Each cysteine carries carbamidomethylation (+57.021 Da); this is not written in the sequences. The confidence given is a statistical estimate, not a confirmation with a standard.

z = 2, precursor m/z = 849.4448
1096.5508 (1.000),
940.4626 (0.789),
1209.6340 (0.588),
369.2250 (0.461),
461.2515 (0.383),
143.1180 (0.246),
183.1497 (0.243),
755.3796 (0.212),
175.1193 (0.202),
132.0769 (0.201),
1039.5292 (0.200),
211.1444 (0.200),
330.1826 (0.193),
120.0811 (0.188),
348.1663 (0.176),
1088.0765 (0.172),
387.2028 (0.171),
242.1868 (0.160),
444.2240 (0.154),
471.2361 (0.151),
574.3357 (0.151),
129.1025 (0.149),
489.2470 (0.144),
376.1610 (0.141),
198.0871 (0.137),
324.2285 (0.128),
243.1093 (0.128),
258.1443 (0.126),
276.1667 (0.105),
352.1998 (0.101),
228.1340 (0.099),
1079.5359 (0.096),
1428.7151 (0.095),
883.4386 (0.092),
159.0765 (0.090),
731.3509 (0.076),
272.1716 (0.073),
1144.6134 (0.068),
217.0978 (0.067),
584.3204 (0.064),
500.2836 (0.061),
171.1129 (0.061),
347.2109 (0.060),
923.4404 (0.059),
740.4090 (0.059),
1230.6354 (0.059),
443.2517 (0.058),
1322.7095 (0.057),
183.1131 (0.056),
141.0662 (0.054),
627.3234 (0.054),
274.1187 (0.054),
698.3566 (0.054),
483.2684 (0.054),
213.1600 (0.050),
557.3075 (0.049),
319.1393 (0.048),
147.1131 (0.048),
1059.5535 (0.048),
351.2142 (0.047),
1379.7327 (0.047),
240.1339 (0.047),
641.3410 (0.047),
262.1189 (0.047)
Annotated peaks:
| m/z | ion |
|---|---|
| 1096.5508 | y11 |
| 940.4626 | y9 |
| 1209.6340 | y12 |
| 369.2250 | y3 |
| 461.2515 | a6 |
| 143.1180 | int(GI-CO) |
| 755.3796 | y7 |
| 175.1193 | y1 |
| 1039.5292 | y10 |
| 120.0811 | imm. F |
| 348.1663 | a5 |
| 471.2361 | b6-H2O |
| 489.2470 | b6 |
| 376.1610 | b5 |
| 243.1093 | int(QN) |
| 352.1998 | y3-NH3 |
| 228.1340 | int(GGI) |
| 883.4386 | y8 |
| 272.1716 | y2 |
| 584.3204 | b7-H2O |
| 171.1129 | int(GI) |
| 923.4404 | y9-NH3 |
| 740.4090 | b9-H2O |
| 1322.7095 | y13 |
| 698.3566 | y6 |
| 483.2684 | y4 |
| 319.1393 | b4 |
| 351.2142 | y3-H2O |
| 1379.7327 | y14 |
| 641.3410 | b8-H2O |
| 262.1189 | b3 |
Peptide: GGFGGILGVGQGSQNPPR [0.99]
Modified residues: none
Chemical formula: C73H116N24O23
Observed mass: 1696.875 Da

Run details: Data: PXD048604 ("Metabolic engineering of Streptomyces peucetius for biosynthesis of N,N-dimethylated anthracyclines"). The biological material was derived from Streptomyces peucetius subsp. caesius. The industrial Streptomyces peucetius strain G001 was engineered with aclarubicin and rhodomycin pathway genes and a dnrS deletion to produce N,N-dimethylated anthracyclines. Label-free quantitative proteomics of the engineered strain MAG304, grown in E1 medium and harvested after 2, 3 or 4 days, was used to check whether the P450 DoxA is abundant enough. Proteolysis: trypsin. Instrument: Q Exactive HF (fragmentation by HCD).